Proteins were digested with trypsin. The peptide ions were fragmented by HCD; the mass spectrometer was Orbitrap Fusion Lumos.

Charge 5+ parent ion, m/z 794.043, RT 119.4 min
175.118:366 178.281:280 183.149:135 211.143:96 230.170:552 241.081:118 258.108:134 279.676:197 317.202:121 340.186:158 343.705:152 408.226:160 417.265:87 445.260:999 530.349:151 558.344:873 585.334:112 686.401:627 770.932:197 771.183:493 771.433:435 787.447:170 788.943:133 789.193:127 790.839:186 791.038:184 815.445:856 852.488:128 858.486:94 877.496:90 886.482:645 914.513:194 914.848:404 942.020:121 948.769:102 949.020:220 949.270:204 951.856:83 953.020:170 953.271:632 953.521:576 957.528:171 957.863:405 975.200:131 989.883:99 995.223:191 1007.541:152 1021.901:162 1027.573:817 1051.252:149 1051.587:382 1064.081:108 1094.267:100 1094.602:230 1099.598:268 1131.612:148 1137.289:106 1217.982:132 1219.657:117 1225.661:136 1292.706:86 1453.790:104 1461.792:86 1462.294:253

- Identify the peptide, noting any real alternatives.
  1. (tmt)-SQLQEAPLEWK(tmt)ALMEMK(tmt)QMK(tmt)MTLER, confident

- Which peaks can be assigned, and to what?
  175.118: y_1, 877.496: y_10(2+), 585.334: y_10(3+), 942.020: y_11(2+), 1007.541: y_12(2+), 1064.081: y_13(2+), 1099.598: y_14(2+), 852.488: y_15(3+), 914.513: y_16(3+), 957.528: y_17(3+), 995.223: y_18(3+), 1027.573: y_19(3+), 1051.252: y_20(3+), 1094.267: y_21(3+), 317.202: b_1, 445.260: b_2, 558.344: b_3, 686.401: b_4, 815.445: b_5, 886.482: b_6, 1225.661: b_9, 417.265: a_2, 530.349: a_3, 787.447: a_5, 858.486: a_6, 183.149: internal PL-CO, 211.143: internal PL, 258.108: internal QE, 340.186: internal PLE, 230.170: tag ion, 914.848: y_16(3+) iso1, 957.863: y_17(3+) iso1, 1051.587: y_20(3+) iso1, 1094.602: y_21(3+) iso1

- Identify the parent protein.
  Fibrinogen A-alpha-chain (Q28243, Canis lupus), residues 61 to 85; the same sequence is also encoded elsewhere (other genes: 1).